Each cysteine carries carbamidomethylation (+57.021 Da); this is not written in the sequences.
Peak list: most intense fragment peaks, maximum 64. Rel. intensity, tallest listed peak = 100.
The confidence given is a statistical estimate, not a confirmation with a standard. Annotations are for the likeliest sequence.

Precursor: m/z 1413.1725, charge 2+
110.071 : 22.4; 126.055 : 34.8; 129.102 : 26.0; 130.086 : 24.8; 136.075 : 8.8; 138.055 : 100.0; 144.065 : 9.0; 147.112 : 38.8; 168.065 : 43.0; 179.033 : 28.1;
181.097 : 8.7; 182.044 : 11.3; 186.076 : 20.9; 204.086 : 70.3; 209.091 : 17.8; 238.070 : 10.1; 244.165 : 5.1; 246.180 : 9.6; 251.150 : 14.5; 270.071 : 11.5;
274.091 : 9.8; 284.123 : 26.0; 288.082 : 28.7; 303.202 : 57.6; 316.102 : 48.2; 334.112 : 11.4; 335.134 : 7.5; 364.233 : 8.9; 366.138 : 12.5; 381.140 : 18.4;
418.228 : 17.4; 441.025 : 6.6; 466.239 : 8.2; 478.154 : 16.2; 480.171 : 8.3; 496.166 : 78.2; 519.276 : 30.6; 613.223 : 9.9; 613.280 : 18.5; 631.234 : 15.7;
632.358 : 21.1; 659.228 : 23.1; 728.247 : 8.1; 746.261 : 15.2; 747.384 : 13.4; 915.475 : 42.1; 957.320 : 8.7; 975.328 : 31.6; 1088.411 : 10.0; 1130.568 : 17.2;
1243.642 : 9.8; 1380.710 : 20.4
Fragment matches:
y1 +K	147.112
y2 +V	246.180
y3 +G	303.202
y4 +D	418.228
y5 +T	519.276
y6 +I	632.358
y7 +D	747.384
y9 +PA	915.475
y11 +SQ	1130.568
y12 +L	1243.642
y13 +H	1380.710
b2 +[-17.0265]-QP	209.091
b4 +GD	381.140
b5 +D	496.166
b6 +Y	659.228
b7 +S	746.261
b9 +ND	975.328
b10 +L	1088.411
y1-H2O	129.102
y1-NH3	130.086
b5-H2O	478.154
b7-H2O	728.247
b9-H2O	957.320
a2	181.097
a6	631.234
int(LH)	251.150
int(PAD)	284.123
int(GDD)	288.082
int(LLH)	364.233
int(HLSQ)	466.239
int(DYSN)	480.171
int(PADITD)	613.280
H immonium	110.071
Y immonium	136.075
Shortlist: {"[-17.0265]-QPGDDYSNDLMLLHLSQPADITDGVK": "99%"}
Mods: cyclisation to pyroglutamate on the N-terminus
Elemental formula: C122H189N31O44S
Calculated mass: 2824.3225 Da
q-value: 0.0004
Residues whose order the peaks leave open: Q1-P2, G3-D4, N8-D9, M11-L13, S16-Q17, P18-A19

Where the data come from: The sample analysed here came from Rattus norvegicus. The sample: method: nanoLC-MS/MS, data-dependent acquisition, label-free. Protease used: trypsin.